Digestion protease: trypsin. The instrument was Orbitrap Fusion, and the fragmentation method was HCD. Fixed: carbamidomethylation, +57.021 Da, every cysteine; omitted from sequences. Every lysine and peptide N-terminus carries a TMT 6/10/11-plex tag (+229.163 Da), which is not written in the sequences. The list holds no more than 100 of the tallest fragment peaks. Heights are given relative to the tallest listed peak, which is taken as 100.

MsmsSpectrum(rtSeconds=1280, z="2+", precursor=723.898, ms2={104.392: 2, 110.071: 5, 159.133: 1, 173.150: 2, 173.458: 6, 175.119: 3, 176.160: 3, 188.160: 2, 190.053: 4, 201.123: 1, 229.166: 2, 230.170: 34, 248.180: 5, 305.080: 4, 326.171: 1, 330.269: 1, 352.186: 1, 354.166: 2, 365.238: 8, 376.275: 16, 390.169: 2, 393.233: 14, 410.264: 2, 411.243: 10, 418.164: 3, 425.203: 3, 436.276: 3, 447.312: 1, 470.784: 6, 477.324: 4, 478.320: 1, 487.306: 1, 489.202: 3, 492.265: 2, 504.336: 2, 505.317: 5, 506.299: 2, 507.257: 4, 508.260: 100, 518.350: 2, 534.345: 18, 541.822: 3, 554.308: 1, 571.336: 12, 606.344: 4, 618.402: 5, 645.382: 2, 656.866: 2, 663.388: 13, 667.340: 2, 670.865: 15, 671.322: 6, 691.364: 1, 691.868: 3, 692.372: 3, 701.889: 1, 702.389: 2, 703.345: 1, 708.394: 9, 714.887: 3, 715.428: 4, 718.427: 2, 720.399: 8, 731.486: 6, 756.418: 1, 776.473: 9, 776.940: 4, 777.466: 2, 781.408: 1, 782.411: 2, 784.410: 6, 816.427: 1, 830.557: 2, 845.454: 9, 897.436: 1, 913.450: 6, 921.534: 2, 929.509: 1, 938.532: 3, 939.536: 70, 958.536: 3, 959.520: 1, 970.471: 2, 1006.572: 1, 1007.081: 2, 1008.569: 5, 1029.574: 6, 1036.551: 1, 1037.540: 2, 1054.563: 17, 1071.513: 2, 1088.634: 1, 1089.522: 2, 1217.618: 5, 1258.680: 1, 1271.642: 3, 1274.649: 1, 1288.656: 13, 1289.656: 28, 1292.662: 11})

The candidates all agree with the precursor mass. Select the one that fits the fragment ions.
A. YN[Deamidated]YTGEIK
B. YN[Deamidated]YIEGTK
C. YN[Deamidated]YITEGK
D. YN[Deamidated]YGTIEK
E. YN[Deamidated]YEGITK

Answer: B
For the b and y ions, the match counts are 9 for A, 14 for B, 10 for C, 10 for D and 10 for E.

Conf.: 0.99
Assignments: 230.170 is tag ion, 365.238 is a1, 376.275 is y1, 393.233 is b1, 477.324 is y2, 508.260 is b2, 534.345 is y3, 645.382 is y4-H2O, 663.388 is y4, 671.322 is b3, 714.887 is parent-H2O^2+, 756.418 is a4, 776.473 is y5, 784.410 is b4, 913.450 is b5, 939.536 is y6, 970.471 is b6, 1036.551 is y7-H2O, 1037.540 is y7-NH3, 1054.563 is y7, 1071.513 is b7